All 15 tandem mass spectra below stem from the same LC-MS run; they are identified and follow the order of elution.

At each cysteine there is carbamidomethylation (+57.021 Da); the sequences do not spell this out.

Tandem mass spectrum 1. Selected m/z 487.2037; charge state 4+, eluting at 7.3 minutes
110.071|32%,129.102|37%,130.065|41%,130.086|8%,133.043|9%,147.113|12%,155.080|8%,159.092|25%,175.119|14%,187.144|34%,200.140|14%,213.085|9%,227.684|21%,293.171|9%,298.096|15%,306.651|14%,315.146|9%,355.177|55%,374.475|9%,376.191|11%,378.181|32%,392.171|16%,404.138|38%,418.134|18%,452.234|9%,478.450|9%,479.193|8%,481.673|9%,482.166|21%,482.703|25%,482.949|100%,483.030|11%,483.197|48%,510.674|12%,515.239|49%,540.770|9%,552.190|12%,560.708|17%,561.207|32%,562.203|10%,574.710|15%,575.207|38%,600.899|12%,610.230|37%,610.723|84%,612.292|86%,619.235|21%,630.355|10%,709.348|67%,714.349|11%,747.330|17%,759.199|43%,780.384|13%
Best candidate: QECHCHAGWAPPHCAK, probability 90%
Ions assigned:
* 147.113 = y1
* 378.181 = y3
* 515.239 = y4
* 612.292 = y5
* 306.651 = y5²⁺
* 709.348 = y6
* 355.177 = y6²⁺
* 780.384 = y7
* 418.134 = b3
* 619.235 = b10²⁺
* 129.102 = y1-H2O
* 130.086 = y1-NH3
* 200.140 = y2-H2O
* 481.673 = b8-H2O²⁺
* 482.166 = b8-NH3²⁺
* 574.710 = b9-H2O²⁺
* 575.207 = b9-NH3²⁺
* 610.230 = b10-H2O²⁺
* 610.723 = b10-NH3²⁺
* 482.703 = prec-H2O⁴⁺
* 482.949 = prec-NH3⁴⁺
* 298.096 = internal CH
* 315.146 = internal AGW
* 110.071 = imm(H)
* 133.043 = imm(C(cam))
* 159.092 = imm(W)
* 483.197 = prec-NH3⁴⁺+i

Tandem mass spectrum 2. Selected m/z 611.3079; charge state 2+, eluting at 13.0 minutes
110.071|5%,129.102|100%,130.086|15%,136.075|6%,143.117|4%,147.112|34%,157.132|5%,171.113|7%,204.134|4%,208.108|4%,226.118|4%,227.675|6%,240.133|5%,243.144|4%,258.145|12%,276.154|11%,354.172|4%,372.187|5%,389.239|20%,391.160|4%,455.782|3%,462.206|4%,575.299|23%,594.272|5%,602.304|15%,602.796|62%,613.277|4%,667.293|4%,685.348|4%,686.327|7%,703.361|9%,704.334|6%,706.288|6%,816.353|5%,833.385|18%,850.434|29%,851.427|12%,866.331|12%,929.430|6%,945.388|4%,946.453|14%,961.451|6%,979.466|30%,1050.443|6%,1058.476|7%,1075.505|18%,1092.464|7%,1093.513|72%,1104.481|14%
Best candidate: KNEFQGELEK, probability 99%
Ions assigned:
* 147.112 = y1
* 276.154 = y2
* 389.239 = y3
* 575.299 = y5
* 703.361 = y6
* 850.434 = y7
* 979.466 = y8
* 1093.513 = y9
* 243.144 = b2
* 372.187 = b3
* 704.334 = b6
* 833.385 = b7
* 946.453 = b8
* 1075.505 = b9
* 129.102 = y1-H2O
* 130.086 = y1-NH3
* 258.145 = y2-H2O
* 685.348 = y6-H2O
* 961.451 = y8-H2O
* 226.118 = b2-NH3
* 354.172 = b3-H2O
* 686.327 = b6-H2O
* 816.353 = b7-NH3
* 929.430 = b8-NH3
* 1058.476 = b9-NH3
* 602.304 = prec-H2O²⁺
* 602.796 = prec-NH3²⁺
* 391.160 = internal NEF

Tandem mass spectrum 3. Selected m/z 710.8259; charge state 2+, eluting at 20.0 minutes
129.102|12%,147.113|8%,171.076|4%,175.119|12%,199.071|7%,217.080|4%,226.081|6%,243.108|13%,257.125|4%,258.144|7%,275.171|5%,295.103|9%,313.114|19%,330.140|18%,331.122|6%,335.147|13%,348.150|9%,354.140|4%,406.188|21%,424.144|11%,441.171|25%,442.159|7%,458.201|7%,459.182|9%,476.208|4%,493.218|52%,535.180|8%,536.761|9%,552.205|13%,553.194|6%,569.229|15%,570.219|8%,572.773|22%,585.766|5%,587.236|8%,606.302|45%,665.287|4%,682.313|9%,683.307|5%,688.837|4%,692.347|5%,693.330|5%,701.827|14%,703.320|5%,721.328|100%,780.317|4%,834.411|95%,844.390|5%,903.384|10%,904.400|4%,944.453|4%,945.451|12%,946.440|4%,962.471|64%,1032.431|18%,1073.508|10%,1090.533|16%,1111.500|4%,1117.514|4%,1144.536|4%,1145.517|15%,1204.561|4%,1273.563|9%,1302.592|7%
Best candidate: ESNQQLDLSACR, probability 99%
Ions assigned:
* 175.119 = y1
* 335.147 = y2
* 406.188 = y3
* 493.218 = y4
* 606.302 = y5
* 721.328 = y6
* 834.411 = y7
* 962.471 = y8
* 1090.533 = y9
* 1204.561 = y10
* 217.080 = b2
* 331.122 = b3
* 459.182 = b4
* 587.236 = b5
* 703.320 = y6-H2O
* 944.453 = y8-H2O
* 945.451 = y8-NH3
* 1073.508 = y9-NH3
* 536.761 = y9-H2O²⁺
* 199.071 = b2-H2O
* 313.114 = b3-H2O
* 441.171 = b4-H2O
* 442.159 = b4-NH3
* 569.229 = b5-H2O
* 570.219 = b5-NH3
* 682.313 = b6-H2O
* 683.307 = b6-NH3
* 701.827 = prec-H2O²⁺
* 243.108 = internal NQ
* 257.125 = internal QQ
* 330.140 = internal SNQ
* 458.201 = internal SNQQ

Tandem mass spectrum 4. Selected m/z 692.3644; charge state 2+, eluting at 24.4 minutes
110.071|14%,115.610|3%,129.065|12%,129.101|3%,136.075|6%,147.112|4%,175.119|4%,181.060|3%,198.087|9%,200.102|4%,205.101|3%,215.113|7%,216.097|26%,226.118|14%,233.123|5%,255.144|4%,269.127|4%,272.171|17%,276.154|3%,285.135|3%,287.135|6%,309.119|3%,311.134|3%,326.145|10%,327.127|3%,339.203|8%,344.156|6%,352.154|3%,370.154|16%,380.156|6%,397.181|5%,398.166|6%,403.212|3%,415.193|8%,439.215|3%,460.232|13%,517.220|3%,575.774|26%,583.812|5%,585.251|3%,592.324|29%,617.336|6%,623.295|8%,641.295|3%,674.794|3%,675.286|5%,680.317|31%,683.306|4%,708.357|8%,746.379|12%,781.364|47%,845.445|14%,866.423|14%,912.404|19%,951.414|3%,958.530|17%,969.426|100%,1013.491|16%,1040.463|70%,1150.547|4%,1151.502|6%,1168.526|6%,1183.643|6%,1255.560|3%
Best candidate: AEPQLVETQNVR, probability 90%
Ions assigned:
* 175.119 = y1
* 617.336 = y5
* 746.379 = y6
* 845.445 = y7
* 958.530 = y8
* 1183.643 = y10
* 592.324 = y10²⁺
* 583.812 = y10-NH3²⁺
Likely interfering peptide: GASQAGMTGYGMPR/2 at m/z 692.31, with b2 129.065, b3 216.097, y2 272.171, b4 344.156, y3 403.212, b5 415.193, y4 460.232, y5 623.295, y6 680.317, y7 781.364, y8 912.404, y9 969.426, y10 1040.463, y11 1168.526, y12 1255.560

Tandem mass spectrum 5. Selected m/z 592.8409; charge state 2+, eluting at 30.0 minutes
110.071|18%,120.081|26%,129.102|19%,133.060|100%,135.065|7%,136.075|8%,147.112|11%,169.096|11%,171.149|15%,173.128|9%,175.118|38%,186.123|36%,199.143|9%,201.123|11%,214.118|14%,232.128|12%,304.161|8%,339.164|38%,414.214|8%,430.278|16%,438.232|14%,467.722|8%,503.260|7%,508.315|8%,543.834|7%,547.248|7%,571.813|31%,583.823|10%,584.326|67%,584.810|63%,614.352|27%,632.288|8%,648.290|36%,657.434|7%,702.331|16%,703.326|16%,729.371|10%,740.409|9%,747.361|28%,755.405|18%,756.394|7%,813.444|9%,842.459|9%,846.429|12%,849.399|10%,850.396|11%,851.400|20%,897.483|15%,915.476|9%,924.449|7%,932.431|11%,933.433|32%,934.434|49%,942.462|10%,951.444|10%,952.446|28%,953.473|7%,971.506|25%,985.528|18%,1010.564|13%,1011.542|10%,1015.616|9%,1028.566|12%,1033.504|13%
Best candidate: RLNEIEAALR, probability 99%
Ions assigned:
* 175.118 = y1
* 430.278 = y4
* 915.476 = y8
* 1028.566 = y9
* 755.405 = b6
* 897.483 = b8
* 1010.564 = b9
* 1011.542 = y9-NH3
* 584.326 = prec-NH3²⁺

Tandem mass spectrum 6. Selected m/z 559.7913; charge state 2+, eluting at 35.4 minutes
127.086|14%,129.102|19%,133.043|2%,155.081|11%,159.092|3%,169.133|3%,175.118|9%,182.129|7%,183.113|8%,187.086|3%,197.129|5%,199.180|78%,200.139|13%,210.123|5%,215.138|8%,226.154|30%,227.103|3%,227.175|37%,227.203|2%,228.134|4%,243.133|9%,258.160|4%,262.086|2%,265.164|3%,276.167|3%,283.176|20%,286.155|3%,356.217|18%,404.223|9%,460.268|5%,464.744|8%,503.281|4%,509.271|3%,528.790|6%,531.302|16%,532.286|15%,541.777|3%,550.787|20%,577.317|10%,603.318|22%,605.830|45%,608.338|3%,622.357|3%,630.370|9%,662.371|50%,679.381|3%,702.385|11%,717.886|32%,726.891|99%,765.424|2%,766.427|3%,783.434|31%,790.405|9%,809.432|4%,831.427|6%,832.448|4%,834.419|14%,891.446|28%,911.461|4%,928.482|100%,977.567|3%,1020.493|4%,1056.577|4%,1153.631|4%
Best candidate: QVTCVAWVR, probability 90%
Ions assigned:
* 175.118 = y1
* 460.268 = y3
* 531.302 = y4
* 630.370 = y5
* 790.405 = y6
* 891.446 = y7
* 228.134 = b2
* 210.123 = b2-H2O
* 200.139 = a2
* 550.787 = prec-H2O²⁺
* 133.043 = imm(C(cam))
* 159.092 = imm(W)
Likely interfering peptide: LLELGPKPEVAQQTR/3 at m/z 560.32, with b2 227.175, y2 276.167, b3 356.217, y3 404.223, y4 532.286, y5 603.318, y6 702.385, y7 831.427, y8 928.482, b9 977.567, y9 1056.577, y10 1153.631

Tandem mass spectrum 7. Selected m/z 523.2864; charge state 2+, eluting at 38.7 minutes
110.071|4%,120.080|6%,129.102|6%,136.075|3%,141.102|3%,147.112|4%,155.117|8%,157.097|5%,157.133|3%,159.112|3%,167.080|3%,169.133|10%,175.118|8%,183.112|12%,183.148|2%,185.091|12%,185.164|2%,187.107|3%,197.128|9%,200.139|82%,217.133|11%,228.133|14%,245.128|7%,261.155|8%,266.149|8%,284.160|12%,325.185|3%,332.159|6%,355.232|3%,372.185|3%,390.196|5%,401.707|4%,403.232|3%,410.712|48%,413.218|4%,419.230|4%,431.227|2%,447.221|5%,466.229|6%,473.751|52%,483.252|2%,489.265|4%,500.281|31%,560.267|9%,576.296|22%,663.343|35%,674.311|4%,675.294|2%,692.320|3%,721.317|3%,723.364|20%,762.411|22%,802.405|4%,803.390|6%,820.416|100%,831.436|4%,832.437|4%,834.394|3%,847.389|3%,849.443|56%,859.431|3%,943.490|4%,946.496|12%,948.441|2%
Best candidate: VPSVYPLDR, probability 99%
Ions assigned:
* 175.118 = y1
* 403.232 = y3
* 500.281 = y4
* 663.343 = y5
* 762.411 = y6
* 849.443 = y7
* 946.496 = y8
* 473.751 = y8²⁺
* 197.128 = b2
* 284.160 = b3
* 483.252 = y4-NH3
* 831.436 = y7-H2O
* 266.149 = b3-H2O
* 169.133 = a2
* 447.221 = internal PSVY
* 136.075 = imm(Y)
* 832.437 = y7-H2O+i

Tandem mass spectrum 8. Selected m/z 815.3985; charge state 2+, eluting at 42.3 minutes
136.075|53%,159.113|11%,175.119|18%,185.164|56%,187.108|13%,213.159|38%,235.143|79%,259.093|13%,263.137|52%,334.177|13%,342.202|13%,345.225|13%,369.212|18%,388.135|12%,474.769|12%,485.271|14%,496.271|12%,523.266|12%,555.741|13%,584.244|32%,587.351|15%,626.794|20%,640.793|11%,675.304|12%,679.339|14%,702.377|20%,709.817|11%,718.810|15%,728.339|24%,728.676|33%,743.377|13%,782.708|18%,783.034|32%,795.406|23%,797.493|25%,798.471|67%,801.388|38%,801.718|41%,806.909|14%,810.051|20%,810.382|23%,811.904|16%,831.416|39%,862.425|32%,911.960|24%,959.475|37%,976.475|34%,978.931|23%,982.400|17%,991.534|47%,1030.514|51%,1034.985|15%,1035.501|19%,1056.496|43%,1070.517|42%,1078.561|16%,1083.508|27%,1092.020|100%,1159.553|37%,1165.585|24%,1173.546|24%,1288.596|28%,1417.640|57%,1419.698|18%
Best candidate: IVEEEAQEDLEGLR, probability 99%
Ions assigned:
* 175.119 = y1
* 345.225 = y3
* 587.351 = y5
* 702.377 = y6
* 831.416 = y7
* 959.475 = y8
* 1030.514 = y9
* 1159.553 = y10
* 1288.596 = y11
* 1417.640 = y12
* 213.159 = b2
* 342.202 = b3
* 185.164 = a2
* 388.135 = internal EEE

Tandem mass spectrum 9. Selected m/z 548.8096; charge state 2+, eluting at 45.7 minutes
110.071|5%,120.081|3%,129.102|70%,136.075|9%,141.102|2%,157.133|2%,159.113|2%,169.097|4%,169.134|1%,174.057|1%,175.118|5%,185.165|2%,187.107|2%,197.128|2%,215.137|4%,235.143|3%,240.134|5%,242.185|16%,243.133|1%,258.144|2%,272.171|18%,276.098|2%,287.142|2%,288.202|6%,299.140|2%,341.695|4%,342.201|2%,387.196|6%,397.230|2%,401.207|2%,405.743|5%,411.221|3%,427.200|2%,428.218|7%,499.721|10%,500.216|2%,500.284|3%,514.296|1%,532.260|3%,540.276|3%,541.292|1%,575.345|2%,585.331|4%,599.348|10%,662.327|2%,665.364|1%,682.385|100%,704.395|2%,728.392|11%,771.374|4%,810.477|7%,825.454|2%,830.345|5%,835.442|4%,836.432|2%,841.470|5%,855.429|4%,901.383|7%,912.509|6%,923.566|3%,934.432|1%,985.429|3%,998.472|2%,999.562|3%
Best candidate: (+42.01)-MLKPALEPR, probability 99%
Ions assigned:
* 175.118 = y1
* 272.171 = y2
* 401.207 = y3
* 514.296 = y4
* 585.331 = y5
* 682.385 = y6
* 341.695 = y6²⁺
* 810.477 = y7
* 405.743 = y7²⁺
* 923.566 = y8
* 174.057 = b1
* 287.142 = b2
* 825.454 = b7
* 665.364 = y6-NH3
* 397.230 = b3-H2O
* 411.221 = internal PALE

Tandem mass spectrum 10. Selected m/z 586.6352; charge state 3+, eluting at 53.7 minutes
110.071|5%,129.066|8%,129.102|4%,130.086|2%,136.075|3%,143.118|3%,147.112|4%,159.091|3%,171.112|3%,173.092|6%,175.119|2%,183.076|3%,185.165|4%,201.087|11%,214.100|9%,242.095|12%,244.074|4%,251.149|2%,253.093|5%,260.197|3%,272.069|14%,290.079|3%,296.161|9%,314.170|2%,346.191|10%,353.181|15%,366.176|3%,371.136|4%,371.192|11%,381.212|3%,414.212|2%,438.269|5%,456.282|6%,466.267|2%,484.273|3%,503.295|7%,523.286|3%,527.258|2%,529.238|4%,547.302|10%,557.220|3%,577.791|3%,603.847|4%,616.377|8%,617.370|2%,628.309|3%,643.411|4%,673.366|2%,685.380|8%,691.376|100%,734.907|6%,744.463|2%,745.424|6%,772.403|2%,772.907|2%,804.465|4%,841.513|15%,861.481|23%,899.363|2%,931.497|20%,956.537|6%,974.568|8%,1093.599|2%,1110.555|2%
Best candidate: ECVYIHDPTGLNVLK, probability 99%
Ions assigned:
* 147.112 = y1
* 260.197 = y2
* 643.411 = y6
* 744.463 = y7
* 841.513 = y8
* 956.537 = y9
* 1093.599 = y10
* 547.302 = y10²⁺
* 603.847 = y11²⁺
* 685.380 = y12²⁺
* 734.907 = y13²⁺
* 290.079 = b2
* 129.102 = y1-H2O
* 130.086 = y1-NH3
* 456.282 = y4-NH3
* 272.069 = b2-H2O
* 371.136 = b3-H2O
* 899.363 = b7-H2O
* 366.176 = internal IHD
* 414.212 = internal YIH
* 529.238 = internal YIHD
* 110.071 = imm(H)
* 136.075 = imm(Y)

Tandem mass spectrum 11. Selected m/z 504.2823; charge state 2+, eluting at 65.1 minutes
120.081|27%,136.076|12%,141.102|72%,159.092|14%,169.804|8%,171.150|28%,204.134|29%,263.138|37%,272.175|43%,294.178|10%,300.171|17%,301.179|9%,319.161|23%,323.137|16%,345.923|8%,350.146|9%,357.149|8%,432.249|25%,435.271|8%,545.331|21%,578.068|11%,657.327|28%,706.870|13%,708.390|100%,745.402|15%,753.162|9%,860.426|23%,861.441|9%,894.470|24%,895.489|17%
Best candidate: IWYLLDGK, probability 99%
Ions assigned:
* 204.134 = y2
* 319.161 = y3
* 432.249 = y4
* 545.331 = y5
* 708.390 = y6
* 894.470 = y7
* 300.171 = b2
* 861.441 = b7
* 272.175 = a2
* 136.076 = imm(Y)
* 159.092 = imm(W)

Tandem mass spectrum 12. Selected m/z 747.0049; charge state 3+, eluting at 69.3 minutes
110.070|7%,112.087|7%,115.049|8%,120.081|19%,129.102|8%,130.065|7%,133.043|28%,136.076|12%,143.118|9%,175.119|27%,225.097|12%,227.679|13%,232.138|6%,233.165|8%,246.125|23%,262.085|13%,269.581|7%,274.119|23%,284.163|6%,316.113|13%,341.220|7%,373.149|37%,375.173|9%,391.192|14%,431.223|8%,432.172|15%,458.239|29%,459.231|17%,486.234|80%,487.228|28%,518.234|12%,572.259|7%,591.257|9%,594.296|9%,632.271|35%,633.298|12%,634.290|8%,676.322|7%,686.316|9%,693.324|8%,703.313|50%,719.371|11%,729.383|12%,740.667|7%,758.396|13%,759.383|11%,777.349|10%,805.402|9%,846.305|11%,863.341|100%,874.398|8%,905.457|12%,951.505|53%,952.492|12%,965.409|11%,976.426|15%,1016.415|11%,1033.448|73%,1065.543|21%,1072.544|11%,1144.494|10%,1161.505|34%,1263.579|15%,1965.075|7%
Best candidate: SWGPYITCIQGLCANNNDR, probability 99%
Ions assigned:
* 175.119 = y1
* 518.234 = y4
* 632.271 = y5
* 703.313 = y6
* 863.341 = y7
* 432.172 = y7²⁺
* 976.426 = y8
* 1033.448 = y9
* 1161.505 = y10
* 274.119 = b2
* 591.257 = b5
* 965.409 = b8
* 1263.579 = b11
* 846.305 = y7-NH3
* 1016.415 = y9-NH3
* 1144.494 = y10-NH3
* 572.259 = y10-H2O²⁺
* 246.125 = a2
* 262.085 = internal TC
* 112.087 = imm(R-NH3)
* 133.043 = imm(C(cam))
* 136.076 = imm(Y)

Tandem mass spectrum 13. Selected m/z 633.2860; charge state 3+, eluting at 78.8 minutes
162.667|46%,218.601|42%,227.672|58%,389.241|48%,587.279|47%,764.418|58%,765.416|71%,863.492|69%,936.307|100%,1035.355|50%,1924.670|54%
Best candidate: DYHDCMNVVEVFLEK, probability 90%
Ions assigned:
* 389.241 = y3
* 764.418 = y6
* 863.492 = y7
* 936.307 = b7
* 1035.355 = b8

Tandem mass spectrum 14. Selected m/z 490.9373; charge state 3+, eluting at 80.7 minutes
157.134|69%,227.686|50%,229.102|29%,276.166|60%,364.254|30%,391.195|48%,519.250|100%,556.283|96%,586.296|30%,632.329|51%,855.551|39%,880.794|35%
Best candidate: AIPMLVDVLQDTR, probability 90%
Ions assigned:
* 276.166 = y2
* 391.195 = y3
* 519.250 = y4
* 632.329 = y5
* 157.134 = a2
* 229.102 = internal PM
* 556.283 = internal PMLVD

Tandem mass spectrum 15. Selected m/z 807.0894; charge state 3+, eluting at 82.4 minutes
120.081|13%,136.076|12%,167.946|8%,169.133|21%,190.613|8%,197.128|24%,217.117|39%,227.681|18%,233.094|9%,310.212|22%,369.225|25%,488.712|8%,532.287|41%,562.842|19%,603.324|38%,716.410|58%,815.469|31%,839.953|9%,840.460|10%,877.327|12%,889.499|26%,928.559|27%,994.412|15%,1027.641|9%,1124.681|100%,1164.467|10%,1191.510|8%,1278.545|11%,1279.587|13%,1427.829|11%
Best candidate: METEYGPSVTSIPVIVIAYPPR, probability 90%
Ions assigned:
* 369.225 = y3
* 532.287 = y4
* 603.324 = y5
* 716.410 = y6
* 815.469 = y7
* 928.559 = y8
* 1027.641 = y9
* 1124.681 = y10
* 562.842 = y10²⁺
* 994.412 = b9
* 877.327 = b8-H2O
* 1164.467 = b11-H2O
* 233.094 = a2
* 169.133 = internal PV-CO
* 197.128 = internal PV
* 310.212 = internal IPV
* 136.076 = imm(Y)

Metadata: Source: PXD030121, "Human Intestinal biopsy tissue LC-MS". The analysed material came from Homo sapiens. Proteomic analysis of colon biopsy tissue from ulcerative colitis patients, comparing responders and non-responders to infliximab, and severe versus mild disease without infliximab history. The aim is to identify candidate drug targets and predictors of non-response to infliximab. Sample conditions: material: colon biopsy tissue; clinical group: severe ulcerative colitis; treatment: none (no infliximab history). The digestion used trypsin. Instrument used: Orbitrap Exploris 480. Fragmentation used: HCD.